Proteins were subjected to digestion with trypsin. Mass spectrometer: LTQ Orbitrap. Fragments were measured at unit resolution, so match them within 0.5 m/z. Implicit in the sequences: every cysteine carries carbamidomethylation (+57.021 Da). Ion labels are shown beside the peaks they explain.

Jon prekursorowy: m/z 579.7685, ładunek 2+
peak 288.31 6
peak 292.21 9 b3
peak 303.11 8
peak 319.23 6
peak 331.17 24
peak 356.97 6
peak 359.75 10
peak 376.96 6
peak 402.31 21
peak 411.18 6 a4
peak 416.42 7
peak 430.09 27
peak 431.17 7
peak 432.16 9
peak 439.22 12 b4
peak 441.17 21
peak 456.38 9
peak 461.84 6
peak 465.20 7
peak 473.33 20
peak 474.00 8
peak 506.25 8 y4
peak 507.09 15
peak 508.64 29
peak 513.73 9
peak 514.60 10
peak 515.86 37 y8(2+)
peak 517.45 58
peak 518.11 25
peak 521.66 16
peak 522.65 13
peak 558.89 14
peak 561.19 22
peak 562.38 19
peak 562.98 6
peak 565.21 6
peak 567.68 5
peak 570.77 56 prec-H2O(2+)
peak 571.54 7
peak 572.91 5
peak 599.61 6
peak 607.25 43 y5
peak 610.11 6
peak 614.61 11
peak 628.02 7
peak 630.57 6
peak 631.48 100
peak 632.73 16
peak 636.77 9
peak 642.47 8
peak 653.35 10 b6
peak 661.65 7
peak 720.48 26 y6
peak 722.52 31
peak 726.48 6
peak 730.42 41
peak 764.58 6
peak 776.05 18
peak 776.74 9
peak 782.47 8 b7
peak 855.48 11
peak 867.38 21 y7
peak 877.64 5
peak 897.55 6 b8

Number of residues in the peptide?
Residues: 10.

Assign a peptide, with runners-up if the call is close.
GAYFLTEDDK
Match confidence: very strong, 99%
Alternatives: none close

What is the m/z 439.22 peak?
The peak at m/z 439.22 is the ion b4, which here means the first 4 residues (GAYF), charge 1+.

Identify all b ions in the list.
b3, b4, b6, b7 and b8.

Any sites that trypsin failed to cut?
None.

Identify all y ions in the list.
y4, y5, y6, y7 and y8.